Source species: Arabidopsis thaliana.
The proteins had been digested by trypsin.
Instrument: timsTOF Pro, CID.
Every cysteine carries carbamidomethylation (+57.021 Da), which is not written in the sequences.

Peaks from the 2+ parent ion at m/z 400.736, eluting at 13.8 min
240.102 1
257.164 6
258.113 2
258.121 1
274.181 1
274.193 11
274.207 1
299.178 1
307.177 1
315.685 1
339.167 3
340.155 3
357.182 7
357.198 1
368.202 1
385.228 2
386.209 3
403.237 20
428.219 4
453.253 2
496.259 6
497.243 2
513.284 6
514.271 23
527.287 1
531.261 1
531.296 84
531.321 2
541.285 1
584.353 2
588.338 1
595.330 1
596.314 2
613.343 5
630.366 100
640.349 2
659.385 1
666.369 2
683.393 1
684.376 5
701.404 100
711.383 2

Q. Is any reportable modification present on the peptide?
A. The answer is no.

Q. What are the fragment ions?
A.
  274.19 y2
  403.24 y3
  531.30 y4
  630.37 y5
  315.69 y5²⁺
  701.40 y6
  527.29 b5
  257.16 y2-NH3
  385.23 y3-H2O
  386.21 y3-NH3
  513.28 y4-H2O
  514.27 y4-NH3
  613.34 y5-NH3
  307.18 y5-NH3²⁺
  683.39 y6-H2O
  684.38 y6-NH3
  240.10 int. QE-H2O
  258.11 int. QE
  299.18 int. AVQ
  357.18 int. VQE
  428.22 int. AVQE

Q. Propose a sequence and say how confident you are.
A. VAVQEVR (confident)

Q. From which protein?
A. Stromal processing peptidase, chloroplastic (SPP, Q9FIH8), residues 573 to 579 (other genes whose proteins hold it: 3).

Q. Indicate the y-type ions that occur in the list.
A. y2, y3, y4, y5 and y6.

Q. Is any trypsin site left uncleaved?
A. No missed sites.